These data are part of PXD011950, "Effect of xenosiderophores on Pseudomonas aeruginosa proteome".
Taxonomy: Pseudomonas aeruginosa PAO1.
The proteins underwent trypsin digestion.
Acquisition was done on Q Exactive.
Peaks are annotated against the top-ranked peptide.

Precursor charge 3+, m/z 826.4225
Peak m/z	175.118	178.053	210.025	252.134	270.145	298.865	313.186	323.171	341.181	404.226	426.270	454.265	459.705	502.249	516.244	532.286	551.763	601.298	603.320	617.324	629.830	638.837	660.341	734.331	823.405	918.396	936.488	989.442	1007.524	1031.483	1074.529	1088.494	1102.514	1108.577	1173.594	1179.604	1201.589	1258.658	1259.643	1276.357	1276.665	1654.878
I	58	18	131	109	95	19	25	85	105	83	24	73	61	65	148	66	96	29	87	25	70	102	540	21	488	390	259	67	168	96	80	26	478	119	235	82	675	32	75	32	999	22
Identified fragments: y1 at 175.12; internal PAT-H2O at 252.13; internal PAT at 270.15; internal PATA at 341.18; y3 at 404.23; internal PATAL at 454.27; b8++ at 459.71; b9++ at 516.24; y4 at 532.29; b10++ at 551.76; b5 at 601.30; y5 at 603.32; y12-H2O++ at 629.83; y12++ at 638.84; y6 at 660.34; y7 at 823.41; b8 at 918.40; y8 at 936.49; y9 at 1007.52; b9 at 1031.48; a10 at 1074.53; b10 at 1102.51; y10 at 1108.58; y22-H2O++ at 1173.59; y11 at 1179.60; b11 at 1201.59; y12-H2O at 1258.66; y12-NH3 at 1259.64; y12 at 1276.67
Putative IDs:
#1 IERDSMGELAVPATALYGAQTQR	near certain
PTMs: none; Calculated monoisotopic mass: 2476.2380 Da; Error: +3.1 ppm; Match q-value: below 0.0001; Source protein: Fumarate hydratase class II 2 (fumC2, Q51404); Residues: 6-28